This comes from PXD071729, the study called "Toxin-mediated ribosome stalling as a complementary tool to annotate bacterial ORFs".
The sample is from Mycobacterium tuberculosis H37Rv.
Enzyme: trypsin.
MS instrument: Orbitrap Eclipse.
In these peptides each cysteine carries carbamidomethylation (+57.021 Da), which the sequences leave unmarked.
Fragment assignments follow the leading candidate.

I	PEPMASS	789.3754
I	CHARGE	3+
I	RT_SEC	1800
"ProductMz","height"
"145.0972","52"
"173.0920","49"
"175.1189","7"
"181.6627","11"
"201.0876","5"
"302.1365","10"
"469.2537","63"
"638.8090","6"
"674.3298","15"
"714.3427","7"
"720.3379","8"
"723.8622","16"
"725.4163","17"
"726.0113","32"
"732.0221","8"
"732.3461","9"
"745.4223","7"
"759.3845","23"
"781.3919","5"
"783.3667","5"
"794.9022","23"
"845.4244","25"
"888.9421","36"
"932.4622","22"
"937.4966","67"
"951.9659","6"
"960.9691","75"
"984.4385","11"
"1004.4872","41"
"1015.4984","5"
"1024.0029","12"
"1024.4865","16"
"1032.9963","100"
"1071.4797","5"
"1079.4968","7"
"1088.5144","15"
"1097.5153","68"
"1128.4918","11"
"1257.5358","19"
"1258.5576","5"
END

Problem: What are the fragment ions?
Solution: 1032.9963 -> y21^2, 960.9691 -> y19^2, 1097.5153 -> y22^2, 937.4966 -> y8, 469.2537 -> y8^2, 145.0972 -> a2, 173.0920 -> b2, 1004.4872 -> y20^2, 888.9421 -> y17^2, 845.4244 -> y16^2, 759.3845 -> y14^2, 794.9022 -> y15^2, 932.4622 -> y18^2, 723.8622 -> y13^2, 1024.4865 -> y21-NH3^2, 1088.5144 -> y22-H2O^2, 674.3298 -> y12^2, 1024.0029 -> y21-H2O^2, 302.1365 -> b3, 175.1189 -> y1, 951.9659 -> y19-H2O^2, 638.8090 -> y11^2, 783.3667 -> precursor-H2O^3, 201.0876 -> int AE

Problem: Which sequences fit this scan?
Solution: TAEGSGSSTAAVASHDPSHTRPSR
Match confidence: 99%
Could also be: -

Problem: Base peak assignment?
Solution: The ion y21^2 accounts for m/z 1032.9963: the last 21 residues (GSGSSTAAVASHDPSHTRPSR), charge 2+.

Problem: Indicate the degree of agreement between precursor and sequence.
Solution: Error in ppm: +1.6 (calculated m/z 789.3742).